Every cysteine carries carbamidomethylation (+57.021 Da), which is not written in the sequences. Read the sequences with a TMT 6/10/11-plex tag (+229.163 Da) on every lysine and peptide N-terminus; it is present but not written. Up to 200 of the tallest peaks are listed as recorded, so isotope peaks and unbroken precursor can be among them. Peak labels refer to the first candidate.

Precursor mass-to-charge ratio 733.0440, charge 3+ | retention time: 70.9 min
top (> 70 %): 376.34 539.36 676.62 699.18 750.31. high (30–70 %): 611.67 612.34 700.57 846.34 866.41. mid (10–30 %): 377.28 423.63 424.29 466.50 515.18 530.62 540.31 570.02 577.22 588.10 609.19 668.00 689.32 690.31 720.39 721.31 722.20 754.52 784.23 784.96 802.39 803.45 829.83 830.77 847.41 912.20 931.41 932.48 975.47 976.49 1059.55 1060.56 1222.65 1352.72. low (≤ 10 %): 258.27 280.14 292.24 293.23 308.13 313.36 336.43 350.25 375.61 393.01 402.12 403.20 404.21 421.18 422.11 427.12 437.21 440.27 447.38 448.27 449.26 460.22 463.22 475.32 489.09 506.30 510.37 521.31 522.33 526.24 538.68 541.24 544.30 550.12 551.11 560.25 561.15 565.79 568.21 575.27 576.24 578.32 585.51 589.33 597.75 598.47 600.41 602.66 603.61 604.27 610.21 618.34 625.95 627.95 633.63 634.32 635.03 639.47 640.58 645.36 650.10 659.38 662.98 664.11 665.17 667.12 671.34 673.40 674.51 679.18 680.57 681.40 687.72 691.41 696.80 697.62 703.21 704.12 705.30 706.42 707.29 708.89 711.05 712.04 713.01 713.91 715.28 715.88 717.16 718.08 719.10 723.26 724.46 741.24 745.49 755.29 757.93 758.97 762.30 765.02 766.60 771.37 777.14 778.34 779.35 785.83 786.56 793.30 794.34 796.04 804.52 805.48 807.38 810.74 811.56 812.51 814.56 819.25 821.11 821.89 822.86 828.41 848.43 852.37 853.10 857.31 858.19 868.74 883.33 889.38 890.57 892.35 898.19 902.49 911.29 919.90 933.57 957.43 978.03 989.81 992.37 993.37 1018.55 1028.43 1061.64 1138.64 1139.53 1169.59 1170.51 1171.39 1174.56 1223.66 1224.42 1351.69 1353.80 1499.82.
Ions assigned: y_3++ (350.25) | y_1 (376.34) | y_1 isotope (377.28) | y_4++ (423.63) | b_2 (460.22) | b_6++ (466.50) | b_7++ (530.62) | y_2 (539.36) | y_2 isotope (540.31) | y_6++ (570.02) | b_3 (588.10) | b_8++ (611.67) | y_7++ (633.63) | b_9++ (676.62) | b_4 (689.32) | y_3 (699.18) | b_10++ (750.31) | b_5 (802.39) | b_5 isotope (803.45) | b_11++ (829.83) | y_4 (846.34) | y_4 isotope (847.41) | b_6 (931.41) | b_6 isotope (932.48) | y_5 (975.47) | b_7 (1059.55) | b_8 (1222.65) | b_8 isotope (1223.66) | b_9 (1351.69)
Candidate: MVQTLEQYEFCYK - good
Mods: only the fixed ones | Formula: C94[13C]8H155N19[15N]2O28S2 | Calculated mass: 2196.1001 Da | Precursor mass error: +4.6 ppm | Share of listed intensity explained: 45% | Bonds covered: 11 of 12 | Measured neutral mass: 2196.110 Da | Order not fixed by the main ion series: M1-V2

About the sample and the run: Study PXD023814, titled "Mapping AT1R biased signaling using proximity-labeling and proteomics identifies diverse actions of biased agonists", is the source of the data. Sample species: Homo sapiens. Conditions of this sample: material: cells (streptavidin-enriched proximity-labeled proteins); genotype: doxycycline-inducible AT1R-APEX overexpression; extract: biotin-streptavidin enrichment; method: TMT multiplexed labeling, Orbitrap. Enzyme: trypsin. Fragmentation technique: CID. Fragment masses are of low resolution, good to about 0.5 m/z.